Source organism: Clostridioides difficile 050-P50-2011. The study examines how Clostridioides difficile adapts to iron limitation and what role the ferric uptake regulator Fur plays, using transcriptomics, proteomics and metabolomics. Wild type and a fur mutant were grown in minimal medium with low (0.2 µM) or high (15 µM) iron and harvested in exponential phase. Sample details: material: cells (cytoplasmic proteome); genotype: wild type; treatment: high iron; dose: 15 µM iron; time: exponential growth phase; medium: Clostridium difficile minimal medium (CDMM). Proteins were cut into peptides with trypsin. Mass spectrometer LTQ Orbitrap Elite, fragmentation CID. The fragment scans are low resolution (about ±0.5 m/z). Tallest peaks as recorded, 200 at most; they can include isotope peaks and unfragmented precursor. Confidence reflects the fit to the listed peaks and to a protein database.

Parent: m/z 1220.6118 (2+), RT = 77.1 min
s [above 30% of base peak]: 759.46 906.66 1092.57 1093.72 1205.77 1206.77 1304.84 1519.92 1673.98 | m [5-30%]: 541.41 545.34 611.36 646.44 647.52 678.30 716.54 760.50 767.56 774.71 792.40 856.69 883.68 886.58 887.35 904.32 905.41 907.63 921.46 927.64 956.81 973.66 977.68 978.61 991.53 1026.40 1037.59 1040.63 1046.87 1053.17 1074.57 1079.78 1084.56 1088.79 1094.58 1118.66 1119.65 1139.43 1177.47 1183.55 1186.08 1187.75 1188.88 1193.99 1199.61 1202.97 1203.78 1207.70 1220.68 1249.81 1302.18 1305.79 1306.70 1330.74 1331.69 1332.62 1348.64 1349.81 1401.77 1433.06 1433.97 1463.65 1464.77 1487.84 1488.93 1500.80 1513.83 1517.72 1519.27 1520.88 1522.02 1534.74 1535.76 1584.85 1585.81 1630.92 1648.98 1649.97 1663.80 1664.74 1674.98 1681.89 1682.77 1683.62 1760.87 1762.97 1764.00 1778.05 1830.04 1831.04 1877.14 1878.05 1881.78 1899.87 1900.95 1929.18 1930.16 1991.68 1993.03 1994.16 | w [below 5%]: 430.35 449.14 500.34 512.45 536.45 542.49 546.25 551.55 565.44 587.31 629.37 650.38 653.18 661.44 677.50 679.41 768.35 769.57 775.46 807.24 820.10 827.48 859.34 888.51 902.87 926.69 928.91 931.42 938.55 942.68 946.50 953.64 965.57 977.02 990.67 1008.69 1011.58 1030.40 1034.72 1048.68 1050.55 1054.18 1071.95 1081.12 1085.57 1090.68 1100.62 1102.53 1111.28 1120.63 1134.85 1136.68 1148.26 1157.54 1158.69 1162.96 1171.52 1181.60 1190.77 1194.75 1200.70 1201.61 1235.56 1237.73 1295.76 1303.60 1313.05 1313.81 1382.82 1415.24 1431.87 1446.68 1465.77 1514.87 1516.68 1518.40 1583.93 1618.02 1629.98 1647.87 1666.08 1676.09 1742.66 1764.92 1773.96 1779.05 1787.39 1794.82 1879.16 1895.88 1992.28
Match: YTALDNNESQVIDAFLTDGLIK - 99%
Formula: C108H170N26O38
Calculated mass: 2439.2169 Da
Mass error: -3.2 ppm
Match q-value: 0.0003
Neutral mass: 2439.209 Da
Residues the ladder does not order: A3-D5, S9-Q10, G19-K22
Assigned peaks: 430.35 y4, 536.45 a5, 545.34 y5, 646.44 y6, 647.52 y6 13C, 650.38 a6, 661.44 b6-NH3, 678.30 b6, 759.46 y7, 792.40 b7, 906.66 y8, 907.63 y8 13C, 921.46 b8, 977.68 y9, 978.61 y9 13C, 991.53 b9-NH3, 1088.79 y20++, 1092.57 y10, 1093.72 y10 13C, 1118.66 b10-H2O, 1119.65 b10-NH3, 1120.63 b10-NH3 13C, 1139.43 y21++, 1187.75 y11-H2O, 1205.77 y11, 1206.77 y11 13C, 1235.56 b11, 1304.84 y12, 1305.79 y12 13C, 1330.74 b12-H2O, 1331.69 b12-NH3, 1332.62 b12-NH3 13C, 1348.64 b12, 1349.81 b12 13C, 1446.68 b13-NH3, 1463.65 b13, 1464.77 b13 13C, 1517.72 b14-NH3, 1519.92 y14, 1520.88 y14 13C, 1534.74 b14, 1630.92 y15-H2O, 1648.98 y15, 1649.97 y15 13C, 1663.80 b15-H2O, 1664.74 b15-NH3, 1681.89 b15, 1682.77 b15 13C, 1762.97 y16, 1764.00 y16 13C, 1877.14 y17, 1878.05 y17 13C, 1993.03 b18-H2O, 1994.16 b18-H2O 13C